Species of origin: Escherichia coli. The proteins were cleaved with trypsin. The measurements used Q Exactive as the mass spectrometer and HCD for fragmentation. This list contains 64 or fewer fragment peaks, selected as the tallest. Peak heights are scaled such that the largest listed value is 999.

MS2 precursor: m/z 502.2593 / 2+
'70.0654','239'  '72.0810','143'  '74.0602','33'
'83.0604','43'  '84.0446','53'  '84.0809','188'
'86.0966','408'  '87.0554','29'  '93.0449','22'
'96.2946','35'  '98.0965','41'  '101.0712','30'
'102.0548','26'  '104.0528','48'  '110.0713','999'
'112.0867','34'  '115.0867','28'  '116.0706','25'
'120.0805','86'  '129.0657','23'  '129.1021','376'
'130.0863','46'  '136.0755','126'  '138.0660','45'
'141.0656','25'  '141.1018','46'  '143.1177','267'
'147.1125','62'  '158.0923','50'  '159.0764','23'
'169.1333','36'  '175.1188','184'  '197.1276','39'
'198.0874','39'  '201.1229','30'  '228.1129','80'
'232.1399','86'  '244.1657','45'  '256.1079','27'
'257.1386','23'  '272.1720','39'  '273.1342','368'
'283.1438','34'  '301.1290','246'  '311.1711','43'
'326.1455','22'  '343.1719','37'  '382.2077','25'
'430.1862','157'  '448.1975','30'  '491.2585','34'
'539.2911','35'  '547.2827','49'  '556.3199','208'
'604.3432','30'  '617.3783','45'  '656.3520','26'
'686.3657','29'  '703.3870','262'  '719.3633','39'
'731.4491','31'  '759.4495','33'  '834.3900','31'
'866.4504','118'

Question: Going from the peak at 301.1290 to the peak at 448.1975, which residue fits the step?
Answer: The residue matching the gap of 147.0685 is phenylalanine (F), residue mass 147.0684.

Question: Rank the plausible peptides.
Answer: {"HYFPVNAR": 0.99}

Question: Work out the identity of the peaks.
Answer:
70.07  imm(P)
72.08  imm(V)
87.06  imm(N)
110.07  imm(H)
112.09  imm(R-NH3)
120.08  imm(F)
136.08  imm(Y)
158.09  y1-NH3
169.13  PV-CO internal
175.12  y1
197.13  PV internal
301.13  b2
311.17  PVN internal
343.17  y3-NH3
382.21  PVNA internal
430.19  b3-H2O
448.20  b3
539.29  y5-NH3
556.32  y5
686.37  y6-NH3
703.39  y6
866.45  y7

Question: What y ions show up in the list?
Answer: y1, y5, y6 and y7.